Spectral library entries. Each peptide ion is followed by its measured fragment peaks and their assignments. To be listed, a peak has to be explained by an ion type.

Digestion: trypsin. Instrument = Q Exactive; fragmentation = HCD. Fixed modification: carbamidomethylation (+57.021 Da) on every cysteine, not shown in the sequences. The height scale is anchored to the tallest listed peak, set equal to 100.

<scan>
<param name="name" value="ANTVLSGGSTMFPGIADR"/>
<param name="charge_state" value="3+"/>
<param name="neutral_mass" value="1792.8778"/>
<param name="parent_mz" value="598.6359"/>
<mass_to_charge>127.087 145.061 155.082 158.093 169.061 171.113 173.129 175.119 183.113 186.088 198.088 201.124 202.083 216.098 268.166 269.125 273.120 287.135 290.147 314.675 339.203 344.157 361.184 368.193 386.204 454.231 474.268 481.277 499.288 514.264 531.290 568.310 610.332 611.315 628.343 682.353 700.365 775.411 906.453 1007.498 1208.568 1295.604</mass_to_charge>
<intensity>2.2 2.5 12.4 4.3 4.6 1.9 5.4 36.3 1.9 12.7 2.9 5.7 4.7 2.7 7.3 18.0 4.0 13.5 2.0 24.8 3.4 4.7 10.7 8.9 4.9 5.6 7.9 3.1 2.6 2.4 38.6 4.9 2.6 4.5 100.0 3.1 2.0 25.5 8.0 3.0 1.9 2.9</intensity>
<ann>"internal PG-CO" "internal SG" "internal PG" "a2" "b2-NH3" "internal GI" "internal TV-CO" "y1" "internal TV-H2O" "b2" "internal NT-H2O" "internal TV" "internal SGG" "internal NT" "internal PGI" "b3-H2O" "y2-NH3" "b3" "y2" "y6²⁺" "internal PGIA" "y3-NH3" "y3" "b4-H2O" "b4" "internal PGIAD" "y4" "b5-H2O" "b5" "y5-NH3" "y5" "b6-H2O" "y6-H2O" "y6-NH3" "y6" "b8-H2O" "b8" "y7" "y8" "y9" "y12" "y13"</ann>
</scan>
Conf.: firm

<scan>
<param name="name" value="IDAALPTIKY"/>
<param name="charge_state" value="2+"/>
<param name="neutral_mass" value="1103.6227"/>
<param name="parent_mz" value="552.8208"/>
<mass_to_charge>84.082 86.097 136.076 143.082 171.113 181.097 182.082 187.072 197.129 199.108 201.124 211.145 215.139 229.119 242.187 256.166 258.109 294.182 300.156 310.177 312.193 343.198 371.193 423.263 440.287 603.352 621.362 734.447 876.520 991.545</mass_to_charge>
<intensity>9.4 100.0 6.4 1.9 2.8 8.8 2.8 4.4 2.2 7.2 14.6 2.2 1.6 19.8 7.5 2.2 14.0 11.1 11.0 10.8 6.2 2.7 6.6 3.2 5.6 2.1 15.2 1.9 2.2 1.9</intensity>
<ann>"K-NH3 immonium" "L/I immonium" "Y immonium" "internal AA" "internal PT-CO" "internal PT-H2O" "y1" "internal DA" "internal TI-H2O" "internal PT" "a2" "internal LP" "internal TI" "b2" "internal IK" "internal AAL" "internal DAA" "internal LPT-H2O" "b3" "y2" "internal LPT" "a4" "b4" "y3" "internal PTIK" "y5-H2O" "y5" "y6" "y8" "y9"</ann>
</scan>
Conf.: firm